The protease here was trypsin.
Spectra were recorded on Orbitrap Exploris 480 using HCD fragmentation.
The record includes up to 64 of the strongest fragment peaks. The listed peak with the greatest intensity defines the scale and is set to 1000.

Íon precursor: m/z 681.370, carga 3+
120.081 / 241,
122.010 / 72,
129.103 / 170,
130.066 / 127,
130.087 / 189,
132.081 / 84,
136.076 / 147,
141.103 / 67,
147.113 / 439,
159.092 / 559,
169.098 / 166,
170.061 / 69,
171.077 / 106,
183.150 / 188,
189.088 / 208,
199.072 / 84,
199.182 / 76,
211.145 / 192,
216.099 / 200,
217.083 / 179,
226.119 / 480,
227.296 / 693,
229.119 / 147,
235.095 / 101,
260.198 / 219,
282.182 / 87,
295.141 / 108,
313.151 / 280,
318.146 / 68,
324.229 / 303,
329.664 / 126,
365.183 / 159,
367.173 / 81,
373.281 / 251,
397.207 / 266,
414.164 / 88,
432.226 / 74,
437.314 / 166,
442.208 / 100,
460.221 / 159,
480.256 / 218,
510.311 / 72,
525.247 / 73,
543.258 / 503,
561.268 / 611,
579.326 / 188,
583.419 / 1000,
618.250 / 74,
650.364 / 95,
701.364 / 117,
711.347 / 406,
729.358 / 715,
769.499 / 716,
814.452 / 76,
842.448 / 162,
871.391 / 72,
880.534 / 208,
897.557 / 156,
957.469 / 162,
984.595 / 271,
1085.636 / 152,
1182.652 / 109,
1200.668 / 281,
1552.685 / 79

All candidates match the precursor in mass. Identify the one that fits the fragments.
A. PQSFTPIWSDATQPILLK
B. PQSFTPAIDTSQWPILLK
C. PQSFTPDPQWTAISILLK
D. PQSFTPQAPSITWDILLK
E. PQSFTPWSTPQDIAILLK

B
Matched b and y fragment ions: 10 for A, 16 for B, 7 for C, 7 for D and 7 for E.

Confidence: high
Peaks accounted for: 147.113 = y1 +K | 260.198 = y2 +L | 373.281 = y3 +L | 583.419 = y5 +PI | 769.499 = y6 +W | 897.557 = y7 +Q | 984.595 = y8 +S | 1085.636 = y9 +T | 1200.668 = y10 +D | 226.119 = b2 +PQ | 313.151 = b3 +S | 460.221 = b4 +F | 561.268 = b5 +T | 729.358 = b7 +PA | 842.448 = b8 +I | 957.469 = b9 +D | 129.103 = y1-H2O | 130.087 = y1-NH3 | 880.534 = y7-NH3 | 1182.652 = y10-H2O | 295.141 = b3-H2O | 442.208 = b4-H2O | 543.258 = b5-H2O | 711.347 = b7-H2O | 432.226 = a4 | 701.364 = a7 | 814.452 = a8 | 141.103 = internal PA-CO | 169.098 = internal PA | 171.077 = internal TS-H2O | 183.150 = internal PI-CO | 189.088 = internal TS | 199.072 = internal DT-H2O | 211.145 = internal PI | 216.099 = internal QS | 217.083 = internal DT | 229.119 = internal ID | 282.182 = internal PAI | 324.229 = internal PIL | 397.207 = internal PAID | 437.314 = internal PILL | 510.311 = internal WPIL | 120.081 = immonium F | 159.092 = immonium W